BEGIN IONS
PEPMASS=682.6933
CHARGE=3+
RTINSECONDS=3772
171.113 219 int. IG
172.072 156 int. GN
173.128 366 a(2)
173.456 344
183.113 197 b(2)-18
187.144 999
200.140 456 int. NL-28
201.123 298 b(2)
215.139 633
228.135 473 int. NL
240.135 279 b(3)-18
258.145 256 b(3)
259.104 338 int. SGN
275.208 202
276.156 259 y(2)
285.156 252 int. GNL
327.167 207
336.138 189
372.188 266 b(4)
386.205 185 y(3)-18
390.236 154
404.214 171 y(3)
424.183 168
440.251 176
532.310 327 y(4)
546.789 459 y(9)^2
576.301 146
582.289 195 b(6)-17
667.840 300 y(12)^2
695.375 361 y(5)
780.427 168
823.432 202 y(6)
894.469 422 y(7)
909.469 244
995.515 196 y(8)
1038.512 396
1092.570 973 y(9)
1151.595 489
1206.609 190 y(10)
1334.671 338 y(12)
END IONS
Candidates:
1) LSGNLNIGANPTAQYKQEK, 99%
Formula: C88H144N26O30
Precursor mass error: +1.9 ppm
Bond coverage: 13 of 18
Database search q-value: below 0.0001
Protein match: Outer membrane protein transport protein, Ompp1/FadL/TodX family (HMPREF0397_0080, D5RA45)
Species: Fusobacterium nucleatum
Measured neutral mass: 2045.058 Da
Residues whose order the peaks leave open: L1-S2, L5-I7, G8-A9, E18-K19
Probably mixed in: TLLEENYIDKK [z=2] - b(2) 215.139, y(2) 275.208, y(3) 390.236, y(6) 780.427, y(7) 909.469, y(8) 1038.512, y(9) 1151.595

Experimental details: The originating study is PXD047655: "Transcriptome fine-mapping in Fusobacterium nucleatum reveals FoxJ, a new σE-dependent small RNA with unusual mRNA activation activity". The material is from Fusobacterium nucleatum subsp. nucleatum ATCC 23726. Recorded for this sample: strain: ATCC 23726; material: cells; genome: NZ_CP028109.1. The proteins had been digested by trypsin. Setup: Orbitrap Fusion, HCD.